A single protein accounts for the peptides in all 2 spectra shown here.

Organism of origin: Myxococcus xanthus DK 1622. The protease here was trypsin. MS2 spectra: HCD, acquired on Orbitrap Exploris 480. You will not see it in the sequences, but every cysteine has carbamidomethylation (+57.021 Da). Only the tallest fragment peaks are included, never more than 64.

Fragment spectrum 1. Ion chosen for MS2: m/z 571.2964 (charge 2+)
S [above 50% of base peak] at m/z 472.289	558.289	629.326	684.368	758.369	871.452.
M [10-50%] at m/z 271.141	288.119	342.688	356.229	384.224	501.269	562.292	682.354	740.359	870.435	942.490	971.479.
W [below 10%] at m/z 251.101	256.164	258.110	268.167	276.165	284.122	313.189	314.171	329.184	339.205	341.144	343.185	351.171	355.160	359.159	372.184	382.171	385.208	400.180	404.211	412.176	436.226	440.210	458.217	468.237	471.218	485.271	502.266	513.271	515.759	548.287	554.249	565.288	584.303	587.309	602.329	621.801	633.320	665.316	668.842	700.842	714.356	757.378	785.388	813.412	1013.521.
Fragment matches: y4 at 404.211 | y5 +P at 501.269 | y6 +G at 558.289 | y7 +A at 629.326 | y8 +E at 758.369 | y9 +L at 871.452 | y9++ at 436.226 | y10 +A at 942.490 | y11 +A at 1013.521 | b4 at 271.141 | b5 +L at 384.224 | b6 +E at 513.271 | b7 +A at 584.303 | y3-H2O at 329.184 | y8-H2O at 740.359 | a5 at 356.229 | a6 at 485.271 | parent-H2O++ at 562.292 | int AAL at 256.164 | int EAG at 258.110 | int PGE at 284.122 | int ALE at 314.171 | int GPGE at 341.144 | int EAGP at 355.160 | int AALE at 385.208
Interpretation: GAAALEAGPGEAK
Conf.: 99%

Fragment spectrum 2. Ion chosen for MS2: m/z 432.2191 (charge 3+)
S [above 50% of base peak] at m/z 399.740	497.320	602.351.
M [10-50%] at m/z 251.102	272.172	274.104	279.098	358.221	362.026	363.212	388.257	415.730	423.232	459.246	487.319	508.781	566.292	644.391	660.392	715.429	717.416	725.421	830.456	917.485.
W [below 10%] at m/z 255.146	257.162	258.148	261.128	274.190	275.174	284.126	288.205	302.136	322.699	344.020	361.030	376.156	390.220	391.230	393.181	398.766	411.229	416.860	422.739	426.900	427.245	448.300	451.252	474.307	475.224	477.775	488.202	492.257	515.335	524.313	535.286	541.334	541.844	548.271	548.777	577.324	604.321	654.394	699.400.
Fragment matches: y2 +PR at 272.172 | y4 +PK at 497.320 | y5 +F at 644.391 | y5++ at 322.699 | y6 +A at 715.429 | y6++ at 358.221 | y7 +D at 830.456 | y7++ at 415.730 | y8 +S at 917.485 | y8++ at 459.246 | y9++ +V at 508.781 | y10++ +D at 566.292 | b2 +YD at 279.098 | y2-NH3 at 255.146 | a2 at 251.102 | int SDA at 274.104 | int DVS-H2O at 284.126 | int DVS at 302.136
Interpretation: YDVSDAFPKPR
Conf.: 99%
Further peaks fit a co-eluting peptide: M(+15.99)IDVLQK [z=2] - b2 at 261.128 | y2 at 275.174 | b3 at 376.156 | y3 at 388.257 | b4 at 475.224 | y5 at 602.351

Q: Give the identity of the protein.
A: ATP-dependent helicase, DEAD/DEAH-box family (dedA, Q1D015).

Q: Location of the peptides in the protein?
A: YDVSDAFPKPR (247-257), GAAALEAGPGEAK (535-547).

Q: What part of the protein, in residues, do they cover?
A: 3% of the sequence (24 out of 808 residues).